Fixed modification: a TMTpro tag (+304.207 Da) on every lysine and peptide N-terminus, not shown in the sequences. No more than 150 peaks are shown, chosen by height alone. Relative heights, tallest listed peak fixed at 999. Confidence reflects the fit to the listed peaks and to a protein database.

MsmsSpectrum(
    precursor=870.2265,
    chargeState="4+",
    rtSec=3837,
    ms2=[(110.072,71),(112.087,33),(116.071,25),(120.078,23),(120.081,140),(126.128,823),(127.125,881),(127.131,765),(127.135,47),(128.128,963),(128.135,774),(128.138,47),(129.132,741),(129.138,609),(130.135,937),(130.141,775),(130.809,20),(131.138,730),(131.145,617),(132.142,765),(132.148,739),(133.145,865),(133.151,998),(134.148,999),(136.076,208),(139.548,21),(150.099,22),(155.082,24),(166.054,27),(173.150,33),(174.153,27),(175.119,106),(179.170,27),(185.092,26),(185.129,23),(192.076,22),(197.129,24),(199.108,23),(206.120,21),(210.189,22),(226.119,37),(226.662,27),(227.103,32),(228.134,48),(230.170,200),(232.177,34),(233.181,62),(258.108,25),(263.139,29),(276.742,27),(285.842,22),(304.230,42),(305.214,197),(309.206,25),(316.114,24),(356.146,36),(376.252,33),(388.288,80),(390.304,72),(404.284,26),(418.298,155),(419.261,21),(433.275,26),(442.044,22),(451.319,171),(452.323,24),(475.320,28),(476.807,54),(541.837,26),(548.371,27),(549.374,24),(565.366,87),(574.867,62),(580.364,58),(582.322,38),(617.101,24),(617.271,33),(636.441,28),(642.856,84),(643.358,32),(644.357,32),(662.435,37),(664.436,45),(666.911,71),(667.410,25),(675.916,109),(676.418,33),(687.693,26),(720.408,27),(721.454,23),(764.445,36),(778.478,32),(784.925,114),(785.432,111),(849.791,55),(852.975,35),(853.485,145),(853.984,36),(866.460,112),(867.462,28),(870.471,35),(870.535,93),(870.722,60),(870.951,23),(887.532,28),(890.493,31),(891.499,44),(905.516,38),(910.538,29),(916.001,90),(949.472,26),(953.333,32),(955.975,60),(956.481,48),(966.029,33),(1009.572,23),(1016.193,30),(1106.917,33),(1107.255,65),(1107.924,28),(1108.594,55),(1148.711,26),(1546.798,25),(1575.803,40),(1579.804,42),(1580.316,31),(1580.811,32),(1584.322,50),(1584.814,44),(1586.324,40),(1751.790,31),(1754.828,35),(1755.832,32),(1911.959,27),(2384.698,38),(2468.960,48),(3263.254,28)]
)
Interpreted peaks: 451.319 = y1 +K, 580.364 = y2 +E, 890.493 = y4 +YF, 955.975 = y12++, 418.298 = b1 +I, 565.366 = b2 +F, 664.436 = b3 +V, 721.454 = b4 +G, 778.478 = b5 +G, 662.435 = b7++ +IK, 390.304 = a1, 636.441 = a3, 228.134 = int GGI, 112.087 = imm(R-NH3), 120.081 = imm(F), 136.076 = imm(Y), 305.214 = tag ion, 126.128 = reporter, 127.125 = reporter, 127.131 = reporter, 127.135 = reporter, 128.128 = reporter, 128.135 = reporter, 128.138 = reporter, 129.132 = reporter, 129.138 = reporter, 130.135 = reporter, 130.141 = reporter, 131.138 = reporter, 131.145 = reporter, 132.142 = reporter, 132.148 = reporter, 133.145 = reporter, 133.151 = reporter, 134.148 = reporter, 452.323 = y1 13C, 956.481 = y12++ 13C
Top candidate: IFVGGIKEDTEEYNLRDYFEK (99%)
Chemical formula: C141[13C]21H248N30[15N]6O47
Calculated monoisotopic mass: 3476.8649 Da
Mass error: +3.4 ppm
Intensity explained: 78%
Bonds covered: 10 of 20
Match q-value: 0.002
Protein: Heterogeneous nuclear ribonucleoprotein A3 (HNRNPA3, P51991)
Protein positions: 128-148

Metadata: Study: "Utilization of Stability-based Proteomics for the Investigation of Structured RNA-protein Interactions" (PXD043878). Sample from Homo sapiens. The sample: strain: LNCaP; material: nuclear lysate. Digestion of the proteins employed trypsin. Instrument: Orbitrap Exploris 480; fragmentation: HCD.